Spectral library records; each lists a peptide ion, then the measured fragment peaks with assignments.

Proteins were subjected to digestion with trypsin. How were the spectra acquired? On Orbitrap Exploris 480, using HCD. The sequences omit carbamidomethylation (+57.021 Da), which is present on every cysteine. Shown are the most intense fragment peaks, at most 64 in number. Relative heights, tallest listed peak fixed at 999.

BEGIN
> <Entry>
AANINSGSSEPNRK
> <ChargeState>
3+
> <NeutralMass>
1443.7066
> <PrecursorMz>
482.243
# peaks
110.071=922
112.087=170 <immonium R-NH3>
115.087=471 <a(2)>
129.102=914 <y(1)-H2O>
130.086=188 <y(1)-NH3>
136.076=315
143.081=299 <b(2)>
143.118=239
147.113=230 <y(1)>
157.134=131
158.092=132
171.113=230
175.119=244
186.087=115
200.139=380
204.085=259
218.082=211
226.156=231
228.134=181
244.166=227
251.103=705
257.125=149 <b(3)>
267.616=160
268.178=194
298.097=228
311.097=144
326.136=553
332.137=197
342.176=118
353.146=141
369.188=169
370.172=999
372.261=162
396.690=138
404.226=280
417.145=400
435.156=465
451.228=134
454.278=230
455.262=346
514.309=519 <y(4)>
520.754=163
536.261=128
538.263=132 <y(10)(2+)>
564.773=387
565.238=115
574.317=114
575.778=126
576.272=283
589.305=172
596.770=132
600.292=651
632.292=215
646.326=328
655.806=180
664.812=461
696.812=154
730.385=161 <y(6)>
747.378=189
781.273=165
792.365=159
874.438=212 <y(8)>
961.469=207 <y(9)>
1075.515=201 <y(10)>
END
Confidence: 99%

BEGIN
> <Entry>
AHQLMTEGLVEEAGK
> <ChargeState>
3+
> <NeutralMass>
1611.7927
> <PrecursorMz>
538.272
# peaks
110.071=565 <immonium H>
120.081=552
129.102=965 <y(1)-H2O>
130.086=225 <y(1)-NH3>
136.076=286
143.118=370 <int. GL-CO>
147.113=403 <y(1)>
156.077=304
157.133=98
171.113=110 <int. GL>
173.129=95
175.119=109
185.128=70
185.165=194 <int. LV-CO>
186.124=114 <y(2)-H2O>
201.123=170 <int. VE-CO>
203.103=215 <int. TE-CO>
204.134=347 <y(2)>
207.113=92
209.103=411 <b(2)>
213.087=77 <int. TE-H2O>
213.160=88 <int. LV>
217.082=70
229.118=204 <int. VE>
231.098=168 <int. TE>
242.150=84 <int. QL>
255.638=123
259.093=80 <int. EE>
260.197=75
275.172=438 <y(3)>
285.135=76
303.146=116
316.666=74 <y(6)(2+)>
337.162=544 <b(3)>
358.161=90 <int. VEE>
386.203=179 <y(4)-H2O>
397.185=73 <b(7)-H2O(2+)>
404.214=352 <y(4)>
407.203=103
440.204=94
450.246=599 <b(4)>
510.264=76
515.246=227 <y(5)-H2O>
517.298=71
533.255=799 <y(5)>
553.290=99 <a(5)>
581.286=292 <b(5)>
632.325=999 <y(6)>
649.335=85
664.323=222 <b(6)-H2O>
682.333=143 <b(6)>
687.403=87
745.411=113 <y(7)>
764.393=115
802.430=455 <y(8)>
834.471=275
843.495=76
850.382=83 <b(8)-H2O>
859.466=153
868.397=398 <b(8)>
930.522=154
931.470=93 <y(9)>
947.557=108
981.481=103 <b(9)>
END
Confidence: 99%

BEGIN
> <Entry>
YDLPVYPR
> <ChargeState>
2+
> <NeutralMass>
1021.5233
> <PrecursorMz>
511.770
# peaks
110.071=22
120.081=237
129.102=41
136.076=371 <immonium Y>
141.066=97
158.092=35 <y(1)-NH3>
169.061=101
169.133=95 <int. PV-CO>
173.128=110
175.119=96 <y(1)>
183.149=24
186.087=213
187.144=22
189.087=24
197.128=88 <int. PV>
199.071=31
200.139=49
201.124=68 <int. DL-CO>
203.118=132
207.113=30
217.082=56
219.149=38
229.119=56 <int. DL>
233.092=80
251.103=200 <a(2)>
251.122=107
254.150=114
255.145=94 <y(2)-NH3>
270.145=25
272.172=89 <y(2)>
279.098=381 <b(2)>
279.116=46
298.140=77
303.214=85
312.155=36
316.182=260 <y(5)(2+)>
330.165=48
346.176=24
360.190=33 <int. PVY>
388.717=26
418.208=51 <y(3)-NH3>
418.241=36
435.235=183 <y(3)>
462.251=115
497.272=24
514.298=144
531.324=51
534.303=213 <y(4)>
614.326=25 <y(5)-NH3>
619.822=33
631.356=999 <y(5)>
643.340=44
648.332=68
719.404=86
742.411=116
744.439=177 <y(6)>
758.413=30
776.425=325
795.399=76
859.466=100 <y(7)>
905.483=26
906.469=23
923.494=441
1022.563=49
END
Confidence: 99%

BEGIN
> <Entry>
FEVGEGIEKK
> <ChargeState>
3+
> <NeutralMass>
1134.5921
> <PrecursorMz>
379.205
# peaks
110.071=24
118.086=21
120.081=999 <immonium F>
129.102=205 <y(1)-H2O>
130.086=44 <y(1)-NH3>
136.075=19
141.066=27
143.118=97 <int. GI-CO>
147.113=84 <y(1)>
157.097=44 <int. VG>
159.077=42 <int. GE-CO>
159.113=82
171.113=38 <int. GI>
175.119=35
183.113=89
183.149=34
186.091=31
187.071=67 <int. GE>
201.123=147 <int. EV-CO>
204.134=27
205.660=25
211.107=35 <int. EV-H2O>
211.145=21
229.119=17 <int. EV>
240.134=81 <int. EK-H2O>
244.093=39 <int. GEG>
249.124=221 <a(2)>
256.684=31
258.146=31 <int. EK>
275.208=102 <y(2)>
277.119=118 <b(2)>
286.140=19 <int. EVG>
287.682=21 <y(5)(2+)>
300.155=16 <int. EGI>
329.181=18
343.197=51 <y(6)-H2O(2+)>
351.169=14
357.541=17
358.209=30
367.233=43
386.239=67 <y(3)-H2O>
401.222=15
404.250=77 <y(3)>
422.207=31
430.248=41 <y(8)(2+)>
433.207=14 <b(4)>
469.239=19
472.323=38
474.256=76
485.764=43 <y(9)-H2O(2+)>
486.217=16
487.251=20
517.334=21 <y(4)>
522.268=17
533.238=16
551.248=25
574.355=151 <y(5)>
587.351=85
632.324=16
658.388=81
685.386=17 <y(6)-H2O>
703.398=43 <y(6)>
742.409=28 <y(7)-H2O>
760.419=269 <y(7)>
END
Confidence: 99%

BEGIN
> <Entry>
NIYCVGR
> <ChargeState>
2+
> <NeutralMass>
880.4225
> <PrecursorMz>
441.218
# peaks
110.071=154
112.087=18 <immonium R-NH3>
120.081=96
127.087=72
129.102=241
130.086=84
136.076=161 <immonium Y>
141.102=80
147.113=108
155.118=122
157.134=23
158.093=36 <y(1)-NH3>
167.081=16
175.090=33
175.119=120 <y(1)>
181.097=33
183.113=128
183.149=87
190.624=16
197.165=23
200.139=752 <a(2)>
200.176=22
215.114=22 <y(2)-NH3>
228.134=80 <b(2)>
232.112=21 <int. CV-CO>
232.141=59 <y(2)>
236.620=55
239.114=23
249.160=24
260.107=22 <int. CV>
261.973=26
267.148=15
278.154=20
285.158=17
287.139=29
294.182=22
299.245=15
314.183=30 <y(3)-NH3>
323.246=16
324.101=75 <int. YC>
327.239=19
331.209=89 <y(3)>
332.161=36
357.145=25
389.189=20
412.328=51
422.311=17
423.169=17 <int. YCV>
433.229=16
472.232=67
474.211=28 <y(4)-NH3>
491.239=299 <y(4)>
512.254=18
563.293=33
569.304=69
627.356=20
637.273=31 <y(5)-NH3>
641.294=32
654.302=999 <y(5)>
682.387=19
684.379=56
754.380=56
767.392=22 <y(6)>
777.371=269
END
Confidence: 99%